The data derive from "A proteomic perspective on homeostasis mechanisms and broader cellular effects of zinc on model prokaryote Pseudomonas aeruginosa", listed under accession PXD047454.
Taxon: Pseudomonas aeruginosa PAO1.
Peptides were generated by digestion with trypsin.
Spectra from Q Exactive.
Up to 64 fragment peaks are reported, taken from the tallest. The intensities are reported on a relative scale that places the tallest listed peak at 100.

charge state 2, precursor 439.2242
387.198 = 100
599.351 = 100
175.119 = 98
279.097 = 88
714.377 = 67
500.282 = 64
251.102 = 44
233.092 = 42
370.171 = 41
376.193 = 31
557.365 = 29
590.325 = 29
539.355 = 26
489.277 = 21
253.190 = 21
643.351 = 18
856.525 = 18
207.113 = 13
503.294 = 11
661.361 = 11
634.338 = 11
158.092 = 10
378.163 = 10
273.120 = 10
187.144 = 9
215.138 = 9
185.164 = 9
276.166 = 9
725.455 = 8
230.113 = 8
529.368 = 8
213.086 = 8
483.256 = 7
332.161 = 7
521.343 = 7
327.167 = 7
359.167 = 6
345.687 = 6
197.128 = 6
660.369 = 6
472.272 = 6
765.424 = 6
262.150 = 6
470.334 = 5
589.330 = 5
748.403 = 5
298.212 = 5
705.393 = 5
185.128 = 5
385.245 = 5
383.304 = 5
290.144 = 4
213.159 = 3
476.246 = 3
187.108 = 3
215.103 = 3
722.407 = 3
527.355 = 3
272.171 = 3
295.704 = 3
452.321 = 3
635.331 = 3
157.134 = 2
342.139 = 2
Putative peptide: YDVLPDR
How sure: 99%
Could also be: none in contention
Mods: none | Mass error: -0.3 ppm | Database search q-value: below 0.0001 | Neutral mass: 876.434 Da | Residues whose order the peaks leave open: none
Annotation: y1-NH3 = 158.092, y1 = 175.119, VL-CO internal = 185.164, DV-CO internal = 187.108, PD internal = 213.086, VL internal = 213.159, DV internal = 215.103, a2 = 251.102, y2-NH3 = 273.120, b2 = 279.097, y2 = 290.144, y3-NH3 = 370.171, b3 = 378.163, y3 = 387.198, y4-NH3 = 483.256, y4 = 500.282, y5 = 599.351, y6 = 714.377